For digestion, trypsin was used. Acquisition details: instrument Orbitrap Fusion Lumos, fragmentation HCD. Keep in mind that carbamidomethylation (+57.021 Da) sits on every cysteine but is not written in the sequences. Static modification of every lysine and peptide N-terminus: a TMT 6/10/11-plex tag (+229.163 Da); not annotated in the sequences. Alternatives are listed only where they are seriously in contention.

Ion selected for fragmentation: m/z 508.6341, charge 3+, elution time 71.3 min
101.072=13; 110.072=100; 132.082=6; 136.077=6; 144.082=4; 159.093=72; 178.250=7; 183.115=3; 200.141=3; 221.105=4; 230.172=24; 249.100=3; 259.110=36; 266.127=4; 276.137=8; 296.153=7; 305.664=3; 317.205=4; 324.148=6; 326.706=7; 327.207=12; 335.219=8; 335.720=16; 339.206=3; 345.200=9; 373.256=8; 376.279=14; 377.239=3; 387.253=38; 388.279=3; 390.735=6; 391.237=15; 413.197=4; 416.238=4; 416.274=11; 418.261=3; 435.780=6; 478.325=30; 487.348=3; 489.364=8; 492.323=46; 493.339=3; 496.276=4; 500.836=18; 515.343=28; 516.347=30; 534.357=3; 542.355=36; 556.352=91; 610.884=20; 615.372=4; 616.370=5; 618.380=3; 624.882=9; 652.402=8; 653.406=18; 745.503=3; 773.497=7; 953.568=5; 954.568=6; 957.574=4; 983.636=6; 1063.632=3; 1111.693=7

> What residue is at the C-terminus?
That is alanine (A).

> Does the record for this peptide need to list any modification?
None to report.

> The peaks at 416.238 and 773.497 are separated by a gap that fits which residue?
Observed difference: 357.259. Matching residue: lysine (K) with a TMT 6/10/11-plex tag. Residue mass: 357.258.

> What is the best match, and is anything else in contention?
DAKPLQHWA [very strong, 99%]

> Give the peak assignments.
276.137 y2; 413.197 y3; 345.200 b1; 416.238 b2; 773.497 b3; 387.253 b3 2+; 435.780 b4 2+; 983.636 b5; 492.323 b5 2+; 1111.693 b6; 556.352 b6 2+; 624.882 b7 2+; 616.370 b7-NH3 2+; 317.205 a1; 745.503 a3; 266.127 int(QH); 296.153 int(HW-CO); 324.148 int(HW); 339.206 int(PLQ); 101.072 imm. Q; 110.072 imm. H; 159.093 imm. W; 230.172 whole tag

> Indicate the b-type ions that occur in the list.
b1, b2, b3, b4, b5, b6 and b7.

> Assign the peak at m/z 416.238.
The peak at m/z 416.238 is assigned to b2, which represents the first 2 residues (DA), charge 1+.